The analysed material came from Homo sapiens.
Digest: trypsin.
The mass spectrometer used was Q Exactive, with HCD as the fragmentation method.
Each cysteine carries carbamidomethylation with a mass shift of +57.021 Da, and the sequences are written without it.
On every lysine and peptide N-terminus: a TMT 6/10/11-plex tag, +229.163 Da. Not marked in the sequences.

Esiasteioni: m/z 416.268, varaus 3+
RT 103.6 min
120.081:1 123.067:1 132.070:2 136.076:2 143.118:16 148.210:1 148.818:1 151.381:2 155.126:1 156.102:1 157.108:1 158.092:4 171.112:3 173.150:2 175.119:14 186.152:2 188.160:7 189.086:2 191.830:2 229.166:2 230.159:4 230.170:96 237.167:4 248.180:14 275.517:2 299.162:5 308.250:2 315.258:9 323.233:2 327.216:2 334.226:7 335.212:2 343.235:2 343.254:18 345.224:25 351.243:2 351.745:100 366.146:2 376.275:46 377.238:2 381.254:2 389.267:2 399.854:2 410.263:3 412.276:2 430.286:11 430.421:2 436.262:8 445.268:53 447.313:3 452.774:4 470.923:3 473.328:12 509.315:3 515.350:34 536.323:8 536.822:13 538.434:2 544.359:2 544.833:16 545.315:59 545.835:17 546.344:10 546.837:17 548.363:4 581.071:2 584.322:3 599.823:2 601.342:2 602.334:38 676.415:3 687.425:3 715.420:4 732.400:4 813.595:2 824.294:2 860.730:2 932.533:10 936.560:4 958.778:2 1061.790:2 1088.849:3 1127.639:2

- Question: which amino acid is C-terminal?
  K (lysine).

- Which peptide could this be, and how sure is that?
  LSDGIRK
Assignment confidence: fairly confident, 95%
Lower-ranked matches: none in contention

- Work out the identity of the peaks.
  376.28 y1; 323.23 y3 2+; 351.75 y4 2+; 452.77 y6 2+; 343.25 b1; 430.29 b2; 545.32 b3; 602.33 b4; 715.42 b5; 436.26 b6 2+; 515.35 y2-NH3; 343.24 y4-NH3 2+; 412.28 b2-H2O; 584.32 b4-H2O; 315.26 a1; 687.43 a5; 410.26 prec-H2O 3+; 143.12 internal GI-CO; 171.11 internal GI; 327.22 internal GIR; 230.17 intact tag

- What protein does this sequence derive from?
  Transaldolase (TALDO1, P37837), residues 308 to 314.